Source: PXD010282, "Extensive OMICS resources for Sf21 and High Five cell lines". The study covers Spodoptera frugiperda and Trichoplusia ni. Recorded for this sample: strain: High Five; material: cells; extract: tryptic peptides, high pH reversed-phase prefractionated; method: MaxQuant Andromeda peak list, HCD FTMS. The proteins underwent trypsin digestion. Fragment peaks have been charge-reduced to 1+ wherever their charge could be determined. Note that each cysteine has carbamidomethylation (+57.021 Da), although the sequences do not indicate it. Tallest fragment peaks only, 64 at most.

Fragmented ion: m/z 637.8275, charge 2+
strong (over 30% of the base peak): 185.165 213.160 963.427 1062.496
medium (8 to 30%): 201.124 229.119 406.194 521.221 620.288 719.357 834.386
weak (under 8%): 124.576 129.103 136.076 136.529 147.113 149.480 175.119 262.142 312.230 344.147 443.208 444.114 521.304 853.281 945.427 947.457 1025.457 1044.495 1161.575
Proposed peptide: IVVEDVVDGSDK
Match confidence: firm, 99%
Modified residues: none
Calculated monoisotopic mass: 1273.6402 Da
Precursor mass error: +0.2 ppm
Bonds covered: 10 of 11
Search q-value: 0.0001
Protein match: non-specific serine/threonine protein kinase (LOC113497658, A0A7E5VXX4)
Precursor neutral mass: 1273.640 Da
Matched peaks:
1062.496 → y(10)
185.165 → a(2)
963.427 → y(9)
213.160 → b(2)
834.386 → y(8)
521.221 → y(5)
719.357 → y(7)
406.194 → y(4)
620.288 → y(6)
229.119 → internal VE
201.124 → internal VE-CO
1161.575 → y(11)
262.142 → y(2)
312.230 → b(3)
1044.495 → y(10)-H2O
147.113 → y(1)
344.147 → internal VED
129.103 → y(1)-H2O